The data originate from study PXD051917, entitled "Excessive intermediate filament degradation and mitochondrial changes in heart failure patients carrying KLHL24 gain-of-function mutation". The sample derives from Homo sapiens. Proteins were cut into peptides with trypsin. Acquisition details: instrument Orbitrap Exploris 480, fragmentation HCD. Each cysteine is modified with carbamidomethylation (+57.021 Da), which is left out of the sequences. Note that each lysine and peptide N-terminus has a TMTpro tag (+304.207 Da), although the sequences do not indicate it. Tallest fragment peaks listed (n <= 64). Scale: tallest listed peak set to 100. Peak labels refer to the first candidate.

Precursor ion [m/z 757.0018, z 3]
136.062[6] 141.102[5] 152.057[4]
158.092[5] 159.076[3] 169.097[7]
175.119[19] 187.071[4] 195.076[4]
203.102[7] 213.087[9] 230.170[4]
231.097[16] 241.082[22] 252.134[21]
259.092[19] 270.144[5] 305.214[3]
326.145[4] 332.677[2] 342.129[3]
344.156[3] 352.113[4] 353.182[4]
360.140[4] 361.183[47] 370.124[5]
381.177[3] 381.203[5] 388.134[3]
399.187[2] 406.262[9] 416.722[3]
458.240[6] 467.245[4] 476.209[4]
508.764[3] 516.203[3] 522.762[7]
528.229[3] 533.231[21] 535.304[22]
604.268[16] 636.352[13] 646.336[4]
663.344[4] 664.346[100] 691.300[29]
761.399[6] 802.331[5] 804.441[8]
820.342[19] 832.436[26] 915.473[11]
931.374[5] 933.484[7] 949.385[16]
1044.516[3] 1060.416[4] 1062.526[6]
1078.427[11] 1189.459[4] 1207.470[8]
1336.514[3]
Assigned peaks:
ion	m/z
internal PA-CO	141.102
y1-NH3	158.092
internal SA	159.076
internal PA	169.097
y1	175.119
internal GE	187.071
internal TE-CO	203.102
internal TE-H2O	213.087
internal TE	231.097
internal EE-H2O	241.082
internal PAT-H2O	252.134
internal EE	259.092
internal PAT	270.144
cleaved tag	305.214
internal TEE-H2O	342.129
y3-NH3	344.156
internal TEE	360.140
y3	361.183
internal EEE-H2O	370.124
internal EEE	388.134
internal EPAT	399.187
b1	406.262
y4	476.209
y5-NH3	516.203
internal PATEE	528.229
y5	533.231
b2	535.304
y6	604.268
a3	636.352
b3-H2O	646.336
b3	664.346
y7	691.300
b4	761.399
y8-H2O	802.331
a5	804.441
y8	820.342
b5	832.436
b6-H2O	915.473
y9-H2O	931.374
b6	933.484
y9	949.385
b7-H2O	1044.516
y10-H2O	1060.416
b7	1062.526
y10	1078.427
y11-H2O	1189.459
y11	1207.470
y12	1336.514
Top hit: TEEPATEEEEESAGDGER
Estimated confidence: firm, 99%
Formula: C84[13C]7H142N22[15N]2O43; Theoretical neutral mass: 2267.9838 Da; Explained intensity: 90%; Backbone bonds with an ion: 16 of 17; Neutral mass: 2267.984 Da; Order taken from the database: G16-E17